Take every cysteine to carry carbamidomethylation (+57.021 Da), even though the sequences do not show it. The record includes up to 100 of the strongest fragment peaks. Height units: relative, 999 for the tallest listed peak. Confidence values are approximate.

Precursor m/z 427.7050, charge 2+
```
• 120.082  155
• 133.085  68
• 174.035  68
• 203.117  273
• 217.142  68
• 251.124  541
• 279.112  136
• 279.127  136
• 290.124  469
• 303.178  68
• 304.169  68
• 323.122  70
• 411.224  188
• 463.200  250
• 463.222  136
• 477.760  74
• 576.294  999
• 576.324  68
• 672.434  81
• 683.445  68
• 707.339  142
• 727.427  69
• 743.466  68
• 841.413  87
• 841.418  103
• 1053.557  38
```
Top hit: FMLCAGR
Conf.: 98%
PTMs: only the fixed ones; Formula: C36H59N11O9S2; Precursor error: +1.8 ppm
Assignments:
120.082: F immonium
251.124: a2
279.112: b2
303.178: y3
463.200: y4
576.294: y5
707.339: y6

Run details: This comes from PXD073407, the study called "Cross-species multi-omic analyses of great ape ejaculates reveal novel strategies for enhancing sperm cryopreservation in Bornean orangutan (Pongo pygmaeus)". The study covers Pan troglodytes and Pongo pygmaeus. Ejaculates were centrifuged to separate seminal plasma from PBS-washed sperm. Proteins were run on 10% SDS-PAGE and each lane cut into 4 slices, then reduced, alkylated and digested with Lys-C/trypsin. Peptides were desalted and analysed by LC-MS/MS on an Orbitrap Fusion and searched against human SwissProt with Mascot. Recorded for this sample: material: seminal plasma. Protease: trypsin. Mass spectrometer: Orbitrap Fusion.